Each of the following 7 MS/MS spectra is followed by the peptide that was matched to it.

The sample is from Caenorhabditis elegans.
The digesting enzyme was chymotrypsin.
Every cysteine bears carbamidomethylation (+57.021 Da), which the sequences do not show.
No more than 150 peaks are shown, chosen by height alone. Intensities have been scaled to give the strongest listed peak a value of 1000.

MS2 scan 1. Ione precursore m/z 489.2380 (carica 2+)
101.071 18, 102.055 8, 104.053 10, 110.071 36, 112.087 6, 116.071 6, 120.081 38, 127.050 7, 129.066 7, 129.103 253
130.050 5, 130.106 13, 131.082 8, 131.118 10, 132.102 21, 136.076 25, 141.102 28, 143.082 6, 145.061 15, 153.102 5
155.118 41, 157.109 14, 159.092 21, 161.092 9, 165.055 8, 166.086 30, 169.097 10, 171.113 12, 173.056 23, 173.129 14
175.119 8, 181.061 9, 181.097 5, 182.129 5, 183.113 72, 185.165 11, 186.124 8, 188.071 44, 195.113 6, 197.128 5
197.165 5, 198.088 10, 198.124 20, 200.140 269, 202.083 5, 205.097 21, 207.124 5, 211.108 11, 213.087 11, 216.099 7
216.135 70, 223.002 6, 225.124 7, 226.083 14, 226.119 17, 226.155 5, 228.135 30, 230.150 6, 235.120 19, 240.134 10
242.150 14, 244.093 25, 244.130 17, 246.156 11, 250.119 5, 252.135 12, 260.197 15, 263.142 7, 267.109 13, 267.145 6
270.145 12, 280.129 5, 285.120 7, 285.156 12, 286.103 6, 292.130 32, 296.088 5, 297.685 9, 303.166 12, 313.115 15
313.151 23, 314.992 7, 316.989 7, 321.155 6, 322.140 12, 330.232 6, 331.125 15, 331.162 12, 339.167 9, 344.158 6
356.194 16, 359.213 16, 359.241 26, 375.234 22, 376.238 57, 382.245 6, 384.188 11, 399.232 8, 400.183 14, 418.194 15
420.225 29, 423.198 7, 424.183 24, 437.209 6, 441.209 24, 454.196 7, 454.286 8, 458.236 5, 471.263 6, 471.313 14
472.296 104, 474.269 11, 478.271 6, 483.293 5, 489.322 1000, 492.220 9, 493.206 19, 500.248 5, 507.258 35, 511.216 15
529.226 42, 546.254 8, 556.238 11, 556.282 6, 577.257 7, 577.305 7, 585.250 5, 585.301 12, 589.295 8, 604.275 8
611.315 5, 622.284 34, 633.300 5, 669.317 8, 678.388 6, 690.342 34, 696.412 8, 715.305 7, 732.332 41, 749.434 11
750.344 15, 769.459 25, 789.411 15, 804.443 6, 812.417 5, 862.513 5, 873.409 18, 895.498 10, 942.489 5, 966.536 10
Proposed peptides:
1. NLQDSKSW, probability 98%
Modified residues: none | Error: +0.0 ppm | Bonds covered: 6 of 7
What each peak is: {"101.071": "immonium Q", "159.092": "immonium W", "200.140": "a2", "205.097": "y1", "211.108": "b2-NH3", "228.135": "b2", "285.156": "SKS-H2O internal", "292.130": "y2", "303.166": "SKS internal", "313.115": "QDS-H2O internal", "313.151": "DSK-H2O internal", "331.125": "QDS internal", "331.162": "DSK internal", "339.167": "b3-NH3", "356.194": "b3", "418.194": "DSKS internal", "420.225": "y3", "454.196": "b4-NH3", "507.258": "y4", "604.275": "y5-H2O", "622.284": "y5", "669.317": "b6-NH3", "732.332": "y6-H2O", "750.344": "y6"}

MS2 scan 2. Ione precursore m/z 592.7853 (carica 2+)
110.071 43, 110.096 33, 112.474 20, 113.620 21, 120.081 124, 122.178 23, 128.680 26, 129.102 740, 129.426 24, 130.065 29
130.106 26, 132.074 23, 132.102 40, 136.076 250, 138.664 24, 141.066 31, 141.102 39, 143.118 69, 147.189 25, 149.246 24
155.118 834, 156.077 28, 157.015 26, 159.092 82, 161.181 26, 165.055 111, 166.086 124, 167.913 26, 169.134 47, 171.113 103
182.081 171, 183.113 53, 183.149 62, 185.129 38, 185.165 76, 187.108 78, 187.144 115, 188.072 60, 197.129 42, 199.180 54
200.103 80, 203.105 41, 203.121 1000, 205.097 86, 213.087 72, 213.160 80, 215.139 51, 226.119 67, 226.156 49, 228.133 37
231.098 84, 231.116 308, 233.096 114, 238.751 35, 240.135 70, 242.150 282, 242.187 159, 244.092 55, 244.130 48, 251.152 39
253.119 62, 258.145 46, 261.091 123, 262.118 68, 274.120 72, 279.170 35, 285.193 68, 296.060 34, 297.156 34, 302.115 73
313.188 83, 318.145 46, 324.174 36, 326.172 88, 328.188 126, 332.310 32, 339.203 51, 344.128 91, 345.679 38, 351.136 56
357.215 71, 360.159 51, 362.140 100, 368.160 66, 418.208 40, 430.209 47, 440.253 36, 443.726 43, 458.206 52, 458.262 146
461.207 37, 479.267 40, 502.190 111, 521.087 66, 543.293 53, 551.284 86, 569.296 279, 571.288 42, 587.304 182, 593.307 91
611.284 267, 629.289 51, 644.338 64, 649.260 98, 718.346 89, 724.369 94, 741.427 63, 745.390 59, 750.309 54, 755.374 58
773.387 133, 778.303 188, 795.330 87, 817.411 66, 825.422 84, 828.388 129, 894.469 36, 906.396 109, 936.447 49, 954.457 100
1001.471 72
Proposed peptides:
1. VMETLKDWY, probability 95%
Modified residues: none | Error: -1.9 ppm | Bonds covered: 6 of 8
What each peak is: {"136.076": "immonium Y", "159.092": "immonium W", "182.081": "y1", "203.121": "a2", "231.116": "b2", "344.128": "MET-H2O internal", "357.215": "LKD internal", "360.159": "b3", "362.140": "MET internal", "368.160": "y2", "430.209": "KDW internal", "458.262": "TLKD internal", "461.207": "b4", "543.293": "LKDW internal", "611.284": "y4", "724.369": "y5", "817.411": "b7", "825.422": "y6", "936.447": "y7-H2O", "954.457": "y7"}

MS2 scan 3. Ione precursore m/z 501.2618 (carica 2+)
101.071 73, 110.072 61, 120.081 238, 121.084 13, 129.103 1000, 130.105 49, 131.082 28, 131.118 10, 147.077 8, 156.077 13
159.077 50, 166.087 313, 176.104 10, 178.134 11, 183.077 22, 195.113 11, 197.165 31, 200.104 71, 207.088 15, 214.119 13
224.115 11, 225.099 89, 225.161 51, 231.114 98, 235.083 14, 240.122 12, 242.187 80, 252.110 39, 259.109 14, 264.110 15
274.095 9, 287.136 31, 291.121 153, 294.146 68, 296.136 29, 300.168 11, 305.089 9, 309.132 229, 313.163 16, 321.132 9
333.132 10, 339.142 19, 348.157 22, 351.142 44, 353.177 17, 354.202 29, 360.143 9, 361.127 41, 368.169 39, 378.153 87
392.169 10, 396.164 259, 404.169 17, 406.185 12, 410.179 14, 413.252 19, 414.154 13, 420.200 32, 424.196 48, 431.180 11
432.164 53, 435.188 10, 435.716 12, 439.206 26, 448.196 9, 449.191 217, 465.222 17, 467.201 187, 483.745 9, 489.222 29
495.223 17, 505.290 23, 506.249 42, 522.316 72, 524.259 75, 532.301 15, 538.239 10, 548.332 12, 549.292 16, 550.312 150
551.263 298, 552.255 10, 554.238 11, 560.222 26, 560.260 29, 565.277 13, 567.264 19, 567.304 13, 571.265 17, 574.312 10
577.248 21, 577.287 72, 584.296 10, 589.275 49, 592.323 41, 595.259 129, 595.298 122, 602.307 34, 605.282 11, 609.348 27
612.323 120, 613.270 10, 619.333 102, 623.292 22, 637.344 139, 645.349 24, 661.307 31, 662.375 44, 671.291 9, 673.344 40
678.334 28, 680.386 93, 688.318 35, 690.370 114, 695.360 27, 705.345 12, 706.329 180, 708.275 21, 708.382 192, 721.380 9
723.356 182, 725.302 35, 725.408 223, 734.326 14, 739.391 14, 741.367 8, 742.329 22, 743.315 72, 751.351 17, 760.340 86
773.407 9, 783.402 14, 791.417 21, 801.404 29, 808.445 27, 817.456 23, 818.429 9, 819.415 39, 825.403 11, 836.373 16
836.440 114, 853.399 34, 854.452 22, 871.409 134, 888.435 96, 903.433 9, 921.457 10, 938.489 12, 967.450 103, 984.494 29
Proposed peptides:
1. LKGNHSAQF, probability 98%
Modified residues: none | Error: +0.0 ppm | Bonds covered: 7 of 8
What each peak is: {"101.071": "immonium Q", "110.072": "immonium H", "120.081": "immonium F", "121.084": "immonium F isotope", "166.087": "y1", "225.161": "b2-NH3", "242.187": "b2", "287.136": "SAQ internal", "294.146": "y2", "296.136": "HSA internal", "300.168": "KGN internal", "309.132": "GNH internal", "321.132": "NHS-H2O internal", "339.142": "NHS internal", "348.157": "y3-NH3", "396.164": "GNHS internal", "410.179": "NHSA internal", "413.252": "b4", "424.196": "HSAQ internal", "435.188": "y4-NH3", "435.716": "y8-H2O^2+", "522.316": "a5", "532.301": "b5-H2O", "550.312": "b5", "571.265": "y5-H2O", "589.275": "y5", "609.348": "a6", "619.333": "b6-H2O", "637.344": "b6", "680.386": "a7", "690.370": "b7-H2O", "708.382": "b7", "742.329": "y7-H2O", "743.315": "y7-NH3", "760.340": "y7", "808.445": "a8", "818.429": "b8-H2O", "819.415": "b8-NH3", "836.440": "b8", "871.409": "y8-NH3", "888.435": "y8"}

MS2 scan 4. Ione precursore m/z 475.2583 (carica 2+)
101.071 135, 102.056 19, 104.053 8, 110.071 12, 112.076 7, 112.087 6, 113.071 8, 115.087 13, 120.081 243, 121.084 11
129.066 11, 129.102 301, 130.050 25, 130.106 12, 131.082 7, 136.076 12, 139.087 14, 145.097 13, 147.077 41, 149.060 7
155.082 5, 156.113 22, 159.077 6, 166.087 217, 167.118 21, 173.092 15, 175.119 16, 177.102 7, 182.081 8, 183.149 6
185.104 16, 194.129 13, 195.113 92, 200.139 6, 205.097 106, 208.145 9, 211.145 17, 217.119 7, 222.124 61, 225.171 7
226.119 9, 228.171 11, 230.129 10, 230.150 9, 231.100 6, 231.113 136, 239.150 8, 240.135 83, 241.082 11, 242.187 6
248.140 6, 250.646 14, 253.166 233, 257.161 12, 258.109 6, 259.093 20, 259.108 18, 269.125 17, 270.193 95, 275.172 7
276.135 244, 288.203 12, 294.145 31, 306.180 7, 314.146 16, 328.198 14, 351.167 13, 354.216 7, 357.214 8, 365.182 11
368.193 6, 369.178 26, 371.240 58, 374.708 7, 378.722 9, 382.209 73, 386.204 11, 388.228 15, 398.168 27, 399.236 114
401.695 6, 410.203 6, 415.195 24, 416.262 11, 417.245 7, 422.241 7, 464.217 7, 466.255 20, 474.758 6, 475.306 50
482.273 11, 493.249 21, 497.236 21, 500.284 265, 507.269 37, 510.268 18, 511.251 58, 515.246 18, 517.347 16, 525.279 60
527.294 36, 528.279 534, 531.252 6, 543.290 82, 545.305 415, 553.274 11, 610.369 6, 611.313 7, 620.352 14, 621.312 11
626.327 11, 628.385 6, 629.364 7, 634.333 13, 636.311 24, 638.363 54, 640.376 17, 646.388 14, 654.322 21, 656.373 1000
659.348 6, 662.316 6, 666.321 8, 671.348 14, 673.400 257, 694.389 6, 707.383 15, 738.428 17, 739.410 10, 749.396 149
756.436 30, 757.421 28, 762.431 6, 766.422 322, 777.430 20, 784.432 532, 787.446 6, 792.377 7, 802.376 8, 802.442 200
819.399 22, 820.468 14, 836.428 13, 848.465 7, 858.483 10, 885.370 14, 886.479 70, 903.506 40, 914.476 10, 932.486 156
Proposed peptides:
1. IREEKQF, probability 85%
Modified residues: none | Error: -0.9 ppm | Bonds covered: 6 of 6
What each peak is: {"101.071": "immonium Q", "102.056": "immonium E", "112.087": "immonium R-NH3", "120.081": "immonium F", "121.084": "immonium F isotope", "166.087": "y1", "231.100": "EE-CO internal", "241.082": "EE-H2O internal", "253.166": "b2-NH3", "257.161": "KQ internal", "259.093": "EE internal", "270.193": "b2", "276.135": "y2-H2O", "294.145": "y2", "368.193": "EKQ-H2O internal", "371.240": "a3", "382.209": "b3-NH3", "386.204": "EKQ internal", "399.236": "b3", "410.203": "y6-NH3^2+", "415.195": "REE internal", "422.241": "y3", "466.255": "precursor-H2O^2+", "500.284": "a4", "510.268": "b4-H2O", "511.251": "b4-NH3", "515.246": "EEKQ internal", "528.279": "b4", "543.290": "REEK internal", "638.363": "b5-H2O", "656.373": "b5", "662.316": "y5-H2O", "756.436": "a6", "766.422": "b6-H2O", "784.432": "b6", "819.399": "y6-NH3", "836.428": "y6"}

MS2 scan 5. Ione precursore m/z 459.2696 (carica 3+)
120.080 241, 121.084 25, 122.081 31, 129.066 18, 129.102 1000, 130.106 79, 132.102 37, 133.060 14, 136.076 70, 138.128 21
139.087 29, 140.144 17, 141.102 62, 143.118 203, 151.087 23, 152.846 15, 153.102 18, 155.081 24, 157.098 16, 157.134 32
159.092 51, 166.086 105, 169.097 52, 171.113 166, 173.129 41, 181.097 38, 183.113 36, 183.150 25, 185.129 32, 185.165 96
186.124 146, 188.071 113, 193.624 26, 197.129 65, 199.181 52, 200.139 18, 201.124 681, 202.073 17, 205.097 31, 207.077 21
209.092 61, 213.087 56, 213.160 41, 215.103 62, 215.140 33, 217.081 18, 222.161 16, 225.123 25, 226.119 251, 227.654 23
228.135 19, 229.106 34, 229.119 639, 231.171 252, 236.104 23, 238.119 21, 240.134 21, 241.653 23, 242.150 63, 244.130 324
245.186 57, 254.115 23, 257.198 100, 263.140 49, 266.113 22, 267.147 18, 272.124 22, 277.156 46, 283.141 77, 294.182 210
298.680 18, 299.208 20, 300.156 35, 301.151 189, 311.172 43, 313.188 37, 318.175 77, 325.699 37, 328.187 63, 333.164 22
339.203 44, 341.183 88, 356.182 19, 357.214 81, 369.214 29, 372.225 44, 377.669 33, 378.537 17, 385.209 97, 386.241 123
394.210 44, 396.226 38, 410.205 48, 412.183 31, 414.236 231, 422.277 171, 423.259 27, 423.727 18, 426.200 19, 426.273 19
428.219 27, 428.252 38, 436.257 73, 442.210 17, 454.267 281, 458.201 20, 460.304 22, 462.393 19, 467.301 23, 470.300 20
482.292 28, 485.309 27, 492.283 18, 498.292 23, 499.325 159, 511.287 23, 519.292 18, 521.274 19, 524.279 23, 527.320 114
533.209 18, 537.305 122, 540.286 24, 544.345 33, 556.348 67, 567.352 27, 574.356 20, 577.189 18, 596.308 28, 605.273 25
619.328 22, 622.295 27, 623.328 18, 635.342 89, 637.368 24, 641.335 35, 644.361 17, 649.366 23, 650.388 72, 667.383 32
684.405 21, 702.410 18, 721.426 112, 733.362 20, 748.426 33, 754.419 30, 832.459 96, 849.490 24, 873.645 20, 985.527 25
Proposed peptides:
1. GKDIIQALDKKF, probability 99%
Modified residues: none | Error: -0.1 ppm | Bonds covered: 10 of 11
What each peak is: {"120.080": "immonium F", "121.084": "immonium F isotope", "166.086": "y1", "169.097": "b2-NH3", "186.124": "b2", "277.156": "y2-NH3", "283.141": "b3-H2O", "294.182": "y2", "300.156": "ALD internal", "301.151": "b3", "313.188": "IQA internal", "325.699": "y5^2+", "357.214": "KDI internal", "372.225": "DKK internal", "386.241": "a4", "396.226": "b4-H2O", "414.236": "b4", "422.277": "y3", "426.273": "IIQA internal", "428.219": "QALD internal", "428.252": "ALDK internal", "470.300": "KDII internal", "485.309": "LDKK internal", "499.325": "a5", "519.292": "y4-H2O", "527.320": "b5", "537.305": "y4", "637.368": "b6-H2O", "650.388": "y5", "721.426": "y6", "832.459": "y7-NH3", "849.490": "y7"}

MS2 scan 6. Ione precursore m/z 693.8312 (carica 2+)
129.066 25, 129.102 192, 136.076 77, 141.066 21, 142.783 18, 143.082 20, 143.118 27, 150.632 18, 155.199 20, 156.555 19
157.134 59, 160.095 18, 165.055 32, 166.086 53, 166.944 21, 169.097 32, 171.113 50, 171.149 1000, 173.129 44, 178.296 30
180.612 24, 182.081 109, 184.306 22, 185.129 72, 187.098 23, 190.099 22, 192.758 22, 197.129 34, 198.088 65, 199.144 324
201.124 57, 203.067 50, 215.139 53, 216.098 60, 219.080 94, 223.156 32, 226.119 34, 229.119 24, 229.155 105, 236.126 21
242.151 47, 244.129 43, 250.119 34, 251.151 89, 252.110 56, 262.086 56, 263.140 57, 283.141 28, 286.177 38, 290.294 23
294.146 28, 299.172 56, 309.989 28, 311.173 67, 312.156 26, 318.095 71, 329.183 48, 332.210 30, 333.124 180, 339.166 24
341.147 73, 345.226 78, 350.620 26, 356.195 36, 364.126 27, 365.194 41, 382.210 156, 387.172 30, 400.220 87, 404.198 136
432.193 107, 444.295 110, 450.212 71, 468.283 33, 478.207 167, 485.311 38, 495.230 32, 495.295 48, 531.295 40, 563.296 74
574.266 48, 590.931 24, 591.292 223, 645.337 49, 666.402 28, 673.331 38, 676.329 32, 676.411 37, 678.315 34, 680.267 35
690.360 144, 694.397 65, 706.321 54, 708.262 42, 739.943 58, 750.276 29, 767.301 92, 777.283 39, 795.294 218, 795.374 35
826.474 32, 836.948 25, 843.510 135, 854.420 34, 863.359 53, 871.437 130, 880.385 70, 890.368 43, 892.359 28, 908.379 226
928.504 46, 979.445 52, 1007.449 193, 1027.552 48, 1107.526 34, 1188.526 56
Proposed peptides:
1. VVSDDPENHLVY, probability 90%
Modified residues: none | Error: +1.1 ppm | Bonds covered: 6 of 11
What each peak is: {"136.076": "immonium Y", "171.149": "a2", "182.081": "y1", "199.144": "b2", "263.140": "y2-H2O", "286.177": "b3", "318.095": "SDD internal", "341.147": "PEN internal", "365.194": "NHL internal", "478.207": "PENH internal", "531.295": "y4", "591.292": "PENHL internal", "645.337": "y5", "690.360": "PENHLV internal", "854.420": "y7-NH3", "871.437": "y7", "1188.526": "y10"}

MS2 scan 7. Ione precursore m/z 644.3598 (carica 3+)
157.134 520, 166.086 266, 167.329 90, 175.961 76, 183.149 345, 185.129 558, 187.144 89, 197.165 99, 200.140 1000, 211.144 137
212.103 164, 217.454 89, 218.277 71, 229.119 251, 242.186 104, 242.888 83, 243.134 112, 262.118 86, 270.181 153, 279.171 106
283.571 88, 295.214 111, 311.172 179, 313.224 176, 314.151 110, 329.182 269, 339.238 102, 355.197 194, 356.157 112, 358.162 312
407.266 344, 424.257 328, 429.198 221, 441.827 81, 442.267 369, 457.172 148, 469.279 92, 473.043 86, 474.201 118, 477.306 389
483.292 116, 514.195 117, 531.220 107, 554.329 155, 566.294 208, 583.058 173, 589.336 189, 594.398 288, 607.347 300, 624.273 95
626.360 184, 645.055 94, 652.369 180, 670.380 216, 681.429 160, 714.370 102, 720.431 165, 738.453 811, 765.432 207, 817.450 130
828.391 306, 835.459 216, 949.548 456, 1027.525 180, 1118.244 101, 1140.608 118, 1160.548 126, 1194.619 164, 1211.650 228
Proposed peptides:
1. LAAKPISGPNFDIEAKLF, probability 99%
Modified residues: none | Error: +0.6 ppm | Bonds covered: 11 of 17
What each peak is: {"157.134": "a2", "166.086": "y1", "185.129": "b2", "279.171": "y2", "311.172": "EAK-H2O internal", "313.224": "AKL internal", "329.182": "EAK internal", "339.238": "KPI internal", "355.197": "PISG internal", "356.157": "SGPN internal", "358.162": "DIE internal", "407.266": "y3", "429.198": "DIEA internal", "442.267": "IEAK internal", "474.201": "PNFD internal", "566.294": "PISGPN internal", "589.336": "y5-H2O", "594.398": "b6", "607.347": "y5", "681.429": "b7", "720.431": "y6", "738.453": "b8", "817.450": "y7-H2O", "835.459": "y7", "949.548": "b10", "1194.619": "b12-NH3", "1211.650": "b12"}